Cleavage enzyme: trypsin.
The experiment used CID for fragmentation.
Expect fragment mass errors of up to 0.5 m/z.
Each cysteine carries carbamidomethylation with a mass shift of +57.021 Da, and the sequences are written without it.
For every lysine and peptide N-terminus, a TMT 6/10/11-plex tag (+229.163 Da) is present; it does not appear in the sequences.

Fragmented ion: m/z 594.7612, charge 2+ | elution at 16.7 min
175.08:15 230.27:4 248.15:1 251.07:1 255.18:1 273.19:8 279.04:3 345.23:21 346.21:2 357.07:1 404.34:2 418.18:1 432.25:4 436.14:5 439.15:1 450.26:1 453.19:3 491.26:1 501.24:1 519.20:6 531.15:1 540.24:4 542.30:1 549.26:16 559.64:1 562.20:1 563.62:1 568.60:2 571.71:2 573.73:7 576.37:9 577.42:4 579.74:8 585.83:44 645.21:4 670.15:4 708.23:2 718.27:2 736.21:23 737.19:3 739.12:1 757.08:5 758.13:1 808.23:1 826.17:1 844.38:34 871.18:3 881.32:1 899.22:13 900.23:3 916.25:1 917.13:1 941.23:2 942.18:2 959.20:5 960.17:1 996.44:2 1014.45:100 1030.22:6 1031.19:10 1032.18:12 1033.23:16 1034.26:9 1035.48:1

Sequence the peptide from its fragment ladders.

Neutral precursor mass: 1187.508 Da, from m/z 594.7612 at charge 2+.

y ions: C-terminus first, starting mass water plus a proton (19.018):
y1 175.08: +156.06 = R
y3 453.19: +278.11 = tentatively D + Y, or F + M, or M + M(+15.99), order unknown
y5 670.15: +216.96 = tentatively C(+57.02) + G, order unknown
y7 844.38: +174.23 = perhaps S + S
From the end of the y ladder to the whole peptide (MH+): 344.14 = D with the terminal +229.16

b ladder, starting at 1.007 for a proton, read from the N-terminus:
b1 345.23: +344.22 = D with the terminal +229.16
b2 432.25: +87.02 = S
b3 519.20: +86.95 = S
b4 576.37: +57.17 = G
b5 736.21: +159.84 = C(+57.02)
b6 899.22: +163.01 = Y
b7 1014.45: +115.23 = D
Delta (MH+ - H2O - last b): 156.05 = R

Peptide match DSSGCYDR; calc. mass 1187.508 Da.

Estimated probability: 99%
Matched peaks: 1014.45 [b7]; 585.83 [prec-H2O 2+]; 844.38 [y7]; 736.21 [b5]; 345.23 [b1]; 175.08 [y1]; 899.22 [b6]; 576.37 [b4]; 273.19 [y2-NH3]; 519.20 [b3]; 436.14 [y3-NH3]; 432.25 [b2]; 577.42 [b4 iso1]; 670.15 [y5]; 737.19 [b5 iso1]; 453.19 [y3]; 900.23 [b6 iso1]; 708.23 [a5]